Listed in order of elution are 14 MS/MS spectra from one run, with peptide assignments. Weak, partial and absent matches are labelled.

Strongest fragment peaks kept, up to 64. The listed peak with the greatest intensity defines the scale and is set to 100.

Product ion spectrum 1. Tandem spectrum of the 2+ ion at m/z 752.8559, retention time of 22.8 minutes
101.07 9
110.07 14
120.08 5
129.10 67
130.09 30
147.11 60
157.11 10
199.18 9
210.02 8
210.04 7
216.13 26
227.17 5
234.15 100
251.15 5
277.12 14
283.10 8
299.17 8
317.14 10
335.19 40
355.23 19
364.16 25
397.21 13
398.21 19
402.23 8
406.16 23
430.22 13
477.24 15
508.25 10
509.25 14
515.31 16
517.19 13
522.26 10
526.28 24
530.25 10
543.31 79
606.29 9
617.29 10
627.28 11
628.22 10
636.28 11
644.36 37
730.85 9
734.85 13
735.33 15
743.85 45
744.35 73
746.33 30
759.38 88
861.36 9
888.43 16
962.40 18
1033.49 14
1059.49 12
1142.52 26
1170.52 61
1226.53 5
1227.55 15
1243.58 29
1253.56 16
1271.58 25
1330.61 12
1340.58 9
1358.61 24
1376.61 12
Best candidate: RC(+57.02)LITDENGQ(-17.03)TSK, 0.75
Fragment assignments:
y1-H2O: 129.10
y1-NH3: 130.09
y1: 147.11
int. LI-CO: 199.18
y2-H2O: 216.13
int. LI: 227.17
y2: 234.15
int. NGQ(-17.03): 283.10
b2: 317.14
y3: 335.19
a3: 402.23
b3: 430.22
a4: 515.31
b4-NH3: 526.28
b9^2: 530.25
b4: 543.31
y6: 617.29
b11-H2O^2: 627.28
b11^2: 636.28
b5: 644.36
prec-H2O^2: 743.85
prec-NH3^2: 744.35
y7: 746.33
b6: 759.38
y8: 861.36
b7: 888.43
y9: 962.40
b9: 1059.49
a10: 1142.52
b10: 1170.52
a11: 1243.58
b11-H2O: 1253.56
b11: 1271.58
y12-H2O: 1330.61
b12-H2O: 1340.58
b12: 1358.61

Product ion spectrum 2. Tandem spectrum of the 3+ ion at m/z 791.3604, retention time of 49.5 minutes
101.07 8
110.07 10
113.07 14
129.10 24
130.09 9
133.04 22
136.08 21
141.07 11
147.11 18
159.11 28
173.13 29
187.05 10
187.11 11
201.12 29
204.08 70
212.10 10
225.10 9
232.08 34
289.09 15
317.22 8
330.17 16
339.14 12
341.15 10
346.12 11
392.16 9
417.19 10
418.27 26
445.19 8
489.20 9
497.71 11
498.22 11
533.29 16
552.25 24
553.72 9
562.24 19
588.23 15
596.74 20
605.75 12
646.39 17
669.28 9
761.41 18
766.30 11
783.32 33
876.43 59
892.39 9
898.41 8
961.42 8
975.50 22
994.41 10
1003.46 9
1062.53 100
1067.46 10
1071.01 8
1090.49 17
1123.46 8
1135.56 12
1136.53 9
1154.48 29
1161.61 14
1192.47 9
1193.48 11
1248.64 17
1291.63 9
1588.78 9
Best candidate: C(+57.02)AGGVSHNPNESVSVDDLDTAVK at M+1, 0.90
Fragment assignments:
H immonium: 110.07
y1-H2O: 129.10
y1-NH3: 130.09
a1: 133.04
y1: 147.11
y3^2: 159.11
int. VS: 187.11
y4-NH3^2: 201.12
a2: 204.08
int. NP: 212.10
int. SH: 225.10
b2: 232.08
b3: 289.09
y3: 317.22
int. LDT: 330.17
int. SHN: 339.14
int. PNE: 341.15
b4: 346.12
b8^2: 392.16
a5: 417.19
y4: 418.27
b5: 445.19
b10-NH3^2: 489.20
b10^2: 497.71
b10^2 isotope: 498.22
y5: 533.29
b11-NH3^2: 553.72
b11^2: 562.24
b12-H2O^2: 596.74
b12^2: 605.75
y6: 646.39
b7: 669.28
y7: 761.41
b8-NH3: 766.30
b8: 783.32
y8: 876.43
y9: 975.50
b10: 994.41
y10: 1062.53
b11: 1123.46
y11: 1161.61
b12-H2O: 1192.47
b12-NH3: 1193.48
y12: 1248.64
y15: 1588.78

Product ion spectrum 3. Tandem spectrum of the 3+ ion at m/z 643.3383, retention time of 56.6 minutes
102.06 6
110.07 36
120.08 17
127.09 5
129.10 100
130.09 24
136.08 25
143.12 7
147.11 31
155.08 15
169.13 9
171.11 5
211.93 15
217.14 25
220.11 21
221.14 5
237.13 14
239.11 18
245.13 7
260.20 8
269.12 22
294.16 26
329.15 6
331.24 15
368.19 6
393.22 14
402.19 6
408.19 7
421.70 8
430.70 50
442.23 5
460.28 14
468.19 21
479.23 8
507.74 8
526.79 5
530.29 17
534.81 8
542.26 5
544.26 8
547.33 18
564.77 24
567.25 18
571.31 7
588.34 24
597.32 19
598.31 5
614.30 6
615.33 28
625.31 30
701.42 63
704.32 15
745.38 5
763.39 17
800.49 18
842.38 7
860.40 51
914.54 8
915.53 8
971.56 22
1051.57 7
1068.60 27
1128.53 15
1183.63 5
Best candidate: (+57.02)-VHVHTNDPGNVLQEALK, 0.45 or VH(+57.02)VHTNDPGNVLQEALK, 0.15 or VHVH(+57.02)TNDPGNVLQEALK, 0.15
Fragment assignments, assuming the first:
E immonium: 102.06
H immonium: 110.07
int. PG-CO: 127.09
a1: 129.10
y1-NH3: 130.09
y1: 147.11
int. PG: 155.08
int. HV: 237.13
int. HT: 239.11
y2: 260.20
int. PGN: 269.12
b2: 294.16
int. QEA: 329.15
y3: 331.24
int. PGNV: 368.19
b3: 393.22
b7-H2O^2: 421.70
b7^2: 430.70
y4: 460.28
int. HTND: 468.19
b8^2: 479.23
b9^2: 507.74
b4: 530.29
y10^2: 534.81
b10^2: 564.77
y5-NH3: 571.31
y5: 588.34
b11^2: 614.30
y6: 701.42
b6: 745.38
y7: 800.49
b7-H2O: 842.38
b7: 860.40
y8: 914.54
y9: 971.56
y10-NH3: 1051.57
y10: 1068.60
b10: 1128.53
y11: 1183.63

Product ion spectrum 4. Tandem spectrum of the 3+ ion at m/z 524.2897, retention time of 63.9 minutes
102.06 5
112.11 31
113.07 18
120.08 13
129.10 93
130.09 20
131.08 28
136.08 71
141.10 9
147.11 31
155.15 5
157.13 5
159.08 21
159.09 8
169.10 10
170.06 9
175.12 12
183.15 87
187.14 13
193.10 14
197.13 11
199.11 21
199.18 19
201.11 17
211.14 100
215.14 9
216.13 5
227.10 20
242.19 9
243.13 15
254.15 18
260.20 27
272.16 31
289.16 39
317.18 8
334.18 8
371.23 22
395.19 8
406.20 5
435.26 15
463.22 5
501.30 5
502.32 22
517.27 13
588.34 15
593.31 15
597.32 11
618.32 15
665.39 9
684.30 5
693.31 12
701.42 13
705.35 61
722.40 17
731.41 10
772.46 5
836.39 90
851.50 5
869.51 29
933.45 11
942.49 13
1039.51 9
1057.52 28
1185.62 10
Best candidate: GTLIKDGYGYLEIK at M+1, 0.99
Fragment assignments:
E immonium: 102.06
y1-H2O: 129.10
y1-NH3: 130.09
a2: 131.08
Y immonium: 136.08
y1: 147.11
b2: 159.08
y2-H2O: 242.19
b3-H2O: 254.15
y2: 260.20
b3: 272.16
int. GYL: 334.18
y3-H2O: 371.23
int. YLE: 406.20
int. GYLE: 463.22
y4: 502.32
y10^2: 593.31
y5: 665.39
y6: 722.40
y8: 942.49
y9-H2O: 1039.51
y9: 1057.52
y10: 1185.62

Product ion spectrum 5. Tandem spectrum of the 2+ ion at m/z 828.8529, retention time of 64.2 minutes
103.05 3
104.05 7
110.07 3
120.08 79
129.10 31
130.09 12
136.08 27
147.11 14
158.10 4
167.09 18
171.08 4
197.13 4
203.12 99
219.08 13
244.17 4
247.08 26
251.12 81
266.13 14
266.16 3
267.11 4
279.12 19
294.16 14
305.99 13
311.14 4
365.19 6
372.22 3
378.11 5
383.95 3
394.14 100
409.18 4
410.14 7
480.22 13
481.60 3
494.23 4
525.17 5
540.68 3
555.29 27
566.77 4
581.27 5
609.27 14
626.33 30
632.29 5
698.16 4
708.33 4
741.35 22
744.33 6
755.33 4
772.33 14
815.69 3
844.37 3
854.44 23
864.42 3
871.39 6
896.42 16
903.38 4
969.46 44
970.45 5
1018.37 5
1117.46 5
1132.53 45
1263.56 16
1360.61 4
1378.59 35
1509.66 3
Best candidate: FMDMYDLDAH(+57.02)VDK, 0.70 or FMDMYDLDAHVD(+57.02)K, 0.05
Fragment assignments, assuming the first:
M immonium: 104.05
H immonium: 110.07
F immonium: 120.08
y1-H2O: 129.10
y1-NH3: 130.09
Y immonium: 136.08
y1: 147.11
int. MD-CO: 219.08
int. MD: 247.08
a2: 251.12
int. AH(+57.02): 266.13
b2: 279.12
int. H(+57.02)V: 294.16
int. AH(+57.02)V: 365.19
int. MDM: 378.11
b3: 394.14
int. H(+57.02)VD: 409.18
int. DMY: 410.14
int. DAH(+57.02)V: 480.22
int. LDAH(+57.02): 494.23
y4: 555.29
y9^2: 566.77
y5: 626.33
y10^2: 632.29
y6: 741.35
y7: 854.44
y8: 969.46
y9: 1132.53
y10: 1263.56
y11: 1378.59

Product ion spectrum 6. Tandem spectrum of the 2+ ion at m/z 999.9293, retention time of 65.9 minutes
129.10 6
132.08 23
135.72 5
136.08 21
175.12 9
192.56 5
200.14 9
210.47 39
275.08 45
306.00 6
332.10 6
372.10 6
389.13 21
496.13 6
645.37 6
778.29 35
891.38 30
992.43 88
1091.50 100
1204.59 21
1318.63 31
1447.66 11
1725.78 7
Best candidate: NC(+57.02)GGYENIVTLN(-17.03)NC(+57.02)MTR, 0.35 or NC(+57.02)GGYENIVTLNN(-17.03)C(+57.02)MTR, 0.35
Fragment assignments, assuming the first:
Y immonium: 136.08
y1: 175.12
b2: 275.08
b3: 332.10
b4-NH3: 372.10
b4: 389.13
y6: 778.29
y7: 891.38
y8: 992.43
y9: 1091.50
y10: 1204.59
y11: 1318.63
y12: 1447.66

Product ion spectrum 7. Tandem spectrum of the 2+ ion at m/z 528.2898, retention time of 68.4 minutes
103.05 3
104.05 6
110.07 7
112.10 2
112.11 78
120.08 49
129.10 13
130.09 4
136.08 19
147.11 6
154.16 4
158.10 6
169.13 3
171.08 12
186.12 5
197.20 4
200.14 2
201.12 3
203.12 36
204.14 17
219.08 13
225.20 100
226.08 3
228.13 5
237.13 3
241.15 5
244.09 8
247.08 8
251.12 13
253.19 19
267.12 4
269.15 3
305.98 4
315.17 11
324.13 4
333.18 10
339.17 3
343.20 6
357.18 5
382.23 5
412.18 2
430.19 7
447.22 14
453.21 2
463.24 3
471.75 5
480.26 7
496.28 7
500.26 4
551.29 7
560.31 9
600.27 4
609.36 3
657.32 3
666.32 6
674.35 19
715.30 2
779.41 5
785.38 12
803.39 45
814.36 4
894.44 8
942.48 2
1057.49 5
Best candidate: unidentified

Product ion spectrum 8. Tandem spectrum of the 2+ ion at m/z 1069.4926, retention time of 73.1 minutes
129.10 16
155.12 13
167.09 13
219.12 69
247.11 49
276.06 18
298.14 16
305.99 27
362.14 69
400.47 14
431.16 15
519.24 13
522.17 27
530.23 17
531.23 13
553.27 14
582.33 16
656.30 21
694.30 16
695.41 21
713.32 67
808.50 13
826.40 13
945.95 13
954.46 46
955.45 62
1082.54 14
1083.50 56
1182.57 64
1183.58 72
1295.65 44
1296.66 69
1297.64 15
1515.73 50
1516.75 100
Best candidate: M(+15.99)VDC(+57.02)VGYIVEGALGHEEGGK at M+2, 0.99
Fragment assignments:
y1-H2O: 129.10
a2: 219.12
b2: 247.11
int. DC(+57.02): 276.06
b3-CH4SO: 298.14
b3: 362.14
y5: 519.24
b4: 522.17
y6: 656.30
y7: 713.32
y8: 826.40
y10: 954.46
y10 isotope: 955.45
y11: 1083.50
y12: 1182.57
y12 isotope: 1183.58
y13: 1295.65
y13 isotope: 1296.66
y15: 1515.73

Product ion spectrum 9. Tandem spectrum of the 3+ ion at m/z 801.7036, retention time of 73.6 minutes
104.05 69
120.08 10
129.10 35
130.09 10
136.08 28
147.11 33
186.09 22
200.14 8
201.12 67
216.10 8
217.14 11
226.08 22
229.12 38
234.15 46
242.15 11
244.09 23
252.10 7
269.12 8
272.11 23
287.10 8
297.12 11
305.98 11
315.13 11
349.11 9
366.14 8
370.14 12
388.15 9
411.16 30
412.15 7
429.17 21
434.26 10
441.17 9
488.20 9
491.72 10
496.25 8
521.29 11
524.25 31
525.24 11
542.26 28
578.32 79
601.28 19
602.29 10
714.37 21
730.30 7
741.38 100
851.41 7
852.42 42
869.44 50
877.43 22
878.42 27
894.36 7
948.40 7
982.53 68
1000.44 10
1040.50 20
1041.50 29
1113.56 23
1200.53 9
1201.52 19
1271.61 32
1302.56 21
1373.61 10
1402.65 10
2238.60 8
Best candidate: ENANIN(+0.98)GNTAMGTMLQYGSTVSK at M+1, 0.65 or ENANINGN(+0.98)TAMGTMLQYGSTVSK at M+1, 0.25
Fragment assignments, assuming the first:
M immonium: 104.05
y1-H2O: 129.10
y1-NH3: 130.09
Y immonium: 136.08
y1: 147.11
int. NA: 186.09
int. TV: 201.12
a2: 216.10
b2-H2O: 226.08
int. IN(+0.98): 229.12
y2: 234.15
int. LQ: 242.15
b2: 244.09
int. N(+0.98)GN: 287.10
b3-H2O: 297.12
b3: 315.13
int. N(+0.98)GNT: 388.15
b4-H2O: 411.16
b4-NH3: 412.15
b4: 429.17
y4: 434.26
y5: 521.29
b5-H2O: 524.25
b5-NH3: 525.24
b5: 542.26
y6: 578.32
y7: 741.38
y8-NH3: 852.42
y8: 869.44
y9: 982.53
b10: 1000.44
y10: 1113.56

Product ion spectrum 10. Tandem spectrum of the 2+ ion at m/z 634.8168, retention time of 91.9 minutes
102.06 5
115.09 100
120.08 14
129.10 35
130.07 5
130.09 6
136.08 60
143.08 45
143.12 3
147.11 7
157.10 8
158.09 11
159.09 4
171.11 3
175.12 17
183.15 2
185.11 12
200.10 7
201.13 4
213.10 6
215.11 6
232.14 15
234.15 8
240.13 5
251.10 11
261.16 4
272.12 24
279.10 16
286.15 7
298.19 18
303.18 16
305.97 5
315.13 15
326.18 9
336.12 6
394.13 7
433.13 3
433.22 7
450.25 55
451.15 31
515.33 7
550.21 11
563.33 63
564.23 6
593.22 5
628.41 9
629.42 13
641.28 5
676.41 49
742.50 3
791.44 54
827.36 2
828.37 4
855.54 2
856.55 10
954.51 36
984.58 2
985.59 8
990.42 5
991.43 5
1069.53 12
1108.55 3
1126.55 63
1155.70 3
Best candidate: (+43.01)-VGDYDIIFAGR, 0.90
Fragment assignments:
a1: 115.09
F immonium: 120.08
Y immonium: 136.08
b1: 143.08
y1-NH3: 158.09
y1: 175.12
b2: 200.10
y2-NH3: 215.11
y2: 232.14
int. DY-CO: 251.10
int. DY: 279.10
y3-NH3: 286.15
y3: 303.18
b3: 315.13
int. GDY: 336.12
int. DYD: 394.13
y4-NH3: 433.22
y4: 450.25
int. GDYD: 451.15
y5: 563.33
b5: 593.22
y6: 676.41
y7: 791.44
y8: 954.51
y9: 1069.53
y10-H2O: 1108.55
y10: 1126.55

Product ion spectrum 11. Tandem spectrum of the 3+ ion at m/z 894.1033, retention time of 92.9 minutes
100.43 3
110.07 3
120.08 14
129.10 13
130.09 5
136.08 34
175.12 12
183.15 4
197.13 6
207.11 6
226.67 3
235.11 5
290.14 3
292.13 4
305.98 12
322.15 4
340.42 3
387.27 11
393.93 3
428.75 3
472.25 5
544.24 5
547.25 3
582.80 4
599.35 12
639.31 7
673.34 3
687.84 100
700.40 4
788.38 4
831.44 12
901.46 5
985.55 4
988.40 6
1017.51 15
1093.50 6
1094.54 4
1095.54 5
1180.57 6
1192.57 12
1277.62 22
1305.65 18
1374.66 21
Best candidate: AYGIDC(+57.02)IGKDVIPPYGEMTPDVLR at M+1, 0.90
Fragment assignments:
Y immonium: 136.08
y1: 175.12
a2: 207.11
b2: 235.11
b3: 292.13
y3: 387.27
int. PPYGE: 544.24
b10^2: 547.25
y5: 599.35
y11^2: 639.31
y12^2: 687.84
y6: 700.40
y7: 831.44
y9: 1017.51
b10: 1093.50
y10: 1180.57
b11: 1192.57
y11: 1277.62
b12: 1305.65

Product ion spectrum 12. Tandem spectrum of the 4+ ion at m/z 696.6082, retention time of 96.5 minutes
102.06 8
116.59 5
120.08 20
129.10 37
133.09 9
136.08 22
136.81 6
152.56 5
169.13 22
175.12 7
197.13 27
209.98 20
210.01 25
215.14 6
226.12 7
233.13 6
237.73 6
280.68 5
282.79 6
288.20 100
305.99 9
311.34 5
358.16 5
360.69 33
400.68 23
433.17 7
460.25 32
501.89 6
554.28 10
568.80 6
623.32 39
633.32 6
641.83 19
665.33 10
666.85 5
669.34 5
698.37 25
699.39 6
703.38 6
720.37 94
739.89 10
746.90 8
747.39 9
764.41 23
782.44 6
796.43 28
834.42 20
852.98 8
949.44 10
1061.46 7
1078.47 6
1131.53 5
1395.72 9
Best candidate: KFM(+15.99)EIVNKFEIPVIEDNPYGDLR at M+1, 0.99
Fragment assignments:
E immonium: 102.06
F immonium: 120.08
Y immonium: 136.08
int. PV-CO: 169.13
y1: 175.12
int. PV: 197.13
y2: 288.20
int. IED: 358.16
y6^2: 360.69
int. PYGD: 433.17
y4: 460.25
int. PVIED: 554.28
b9-NH3^2: 568.80
y5: 623.32
b10-NH3^2: 633.32
b10^2: 641.83
b5: 665.33
b11^2: 698.37
y6: 720.37
b12^2: 746.90
b6: 764.41
b13^2: 796.43
y7: 834.42
b14^2: 852.98
y8: 949.44
y9-NH3: 1061.46
y9: 1078.47
b11: 1395.72

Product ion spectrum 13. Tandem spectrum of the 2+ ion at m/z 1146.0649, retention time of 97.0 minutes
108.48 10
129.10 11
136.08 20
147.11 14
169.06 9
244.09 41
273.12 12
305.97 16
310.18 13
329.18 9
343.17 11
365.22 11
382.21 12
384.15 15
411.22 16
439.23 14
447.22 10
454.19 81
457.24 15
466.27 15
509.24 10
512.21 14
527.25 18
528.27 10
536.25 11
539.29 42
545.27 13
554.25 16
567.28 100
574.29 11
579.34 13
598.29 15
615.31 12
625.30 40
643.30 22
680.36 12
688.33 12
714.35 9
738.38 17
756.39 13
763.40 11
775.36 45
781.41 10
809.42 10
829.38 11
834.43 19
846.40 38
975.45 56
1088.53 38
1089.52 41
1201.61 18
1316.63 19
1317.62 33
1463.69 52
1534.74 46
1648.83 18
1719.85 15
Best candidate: LGEGSGAALAFDIIEASNYTYK at M+1, 0.99
Fragment assignments:
y1-H2O: 129.10
Y immonium: 136.08
y1: 147.11
int. GEG: 244.09
int. ASN: 273.12
y2: 310.18
y3: 411.22
int. LAFD: 447.22
b7-H2O: 554.25
y4: 574.29
b8-H2O: 625.30
b8: 643.30
y5: 688.33
b9-H2O: 738.38
b9: 756.39
y6: 775.36
b10-H2O: 809.42
y7-NH3: 829.38
y7: 846.40
y8: 975.45
y9: 1088.53
b12: 1089.52
y10: 1201.61
y11: 1316.63
y11 isotope: 1317.62
y12: 1463.69
y13: 1534.74

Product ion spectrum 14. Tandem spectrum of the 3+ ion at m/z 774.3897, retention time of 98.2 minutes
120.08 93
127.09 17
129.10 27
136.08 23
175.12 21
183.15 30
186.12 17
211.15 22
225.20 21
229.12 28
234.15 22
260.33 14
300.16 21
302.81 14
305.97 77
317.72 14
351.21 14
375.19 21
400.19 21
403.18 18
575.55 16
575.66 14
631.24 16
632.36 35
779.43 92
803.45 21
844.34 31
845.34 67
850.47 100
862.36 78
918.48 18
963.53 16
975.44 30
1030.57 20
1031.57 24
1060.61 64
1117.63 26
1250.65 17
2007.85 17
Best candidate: EGEFGENVIVEGPLAFDLAVSK at M+1, 0.90
Fragment assignments:
F immonium: 120.08
y1-H2O: 129.10
int. PL-CO: 183.15
int. PL: 211.15
int. VE: 229.12
y2: 234.15
b6-H2O: 631.24
y6: 632.36
y7: 779.43
b8-H2O: 844.34
b8-NH3: 845.34
y8: 850.47
b8: 862.36
b9: 975.44
y10: 1060.61
y11: 1117.63

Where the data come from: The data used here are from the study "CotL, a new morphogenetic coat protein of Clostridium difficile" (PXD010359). The analysed material came from Clostridioides difficile 630. Sample details: strain: 630; material: spores; extract: total spore proteins, urea 8 M. Digestion was done with trypsin. Instrument and fragmentation method: Q Exactive HF, HCD.